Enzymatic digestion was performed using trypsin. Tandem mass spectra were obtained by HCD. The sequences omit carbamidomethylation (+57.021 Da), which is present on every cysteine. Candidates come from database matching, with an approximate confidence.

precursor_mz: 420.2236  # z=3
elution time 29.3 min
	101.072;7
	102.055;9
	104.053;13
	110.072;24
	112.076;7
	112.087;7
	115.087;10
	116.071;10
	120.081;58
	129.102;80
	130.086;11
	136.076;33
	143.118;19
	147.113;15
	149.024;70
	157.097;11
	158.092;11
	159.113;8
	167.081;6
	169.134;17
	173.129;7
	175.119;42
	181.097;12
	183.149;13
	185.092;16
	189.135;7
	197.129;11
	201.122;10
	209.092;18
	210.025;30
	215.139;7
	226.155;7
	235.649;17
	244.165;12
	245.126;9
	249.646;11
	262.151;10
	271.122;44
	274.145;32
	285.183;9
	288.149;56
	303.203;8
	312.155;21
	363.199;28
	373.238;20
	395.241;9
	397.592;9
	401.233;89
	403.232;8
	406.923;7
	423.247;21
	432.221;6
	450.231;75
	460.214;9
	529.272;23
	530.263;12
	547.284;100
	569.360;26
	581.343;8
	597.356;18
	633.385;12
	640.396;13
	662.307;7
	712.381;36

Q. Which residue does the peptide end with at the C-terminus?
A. Arginine, symbol R.

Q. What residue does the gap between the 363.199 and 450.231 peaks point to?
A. It works out to 87.032, which fits serine (S) (residue mass 87.032).

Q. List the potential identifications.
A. MRIPVDPSTSR
Confidence: very strong
Alternatives: nothing close

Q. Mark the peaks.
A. 104.053 is immonium M, 112.087 is immonium R-NH3, 157.097 is internal PS-CO, 158.092 is y1-NH3, 167.081 is internal PS-H2O, 169.134 is internal PV-CO, 175.119 is y1, 185.092 is internal PS, 197.129 is internal PV, 201.122 is b3++, 245.126 is y2-NH3, 249.646 is b4++, 262.151 is y2, 271.122 is b2-NH3, 274.145 is y5++, 288.149 is b2, 312.155 is internal PVD, 363.199 is y3, 373.238 is a3, 401.233 is b3, 432.221 is y4-H2O, 450.231 is y4, 529.272 is y5-H2O, 547.284 is y5, 569.360 is a5, 597.356 is b5, 662.307 is y6, 712.381 is b6

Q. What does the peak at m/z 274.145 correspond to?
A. The m/z 274.145 peak is y5++, meaning the last 5 residues (PSTSR), charge 2+.

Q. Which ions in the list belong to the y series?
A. y1, y2, y3, y4, y5 and y6.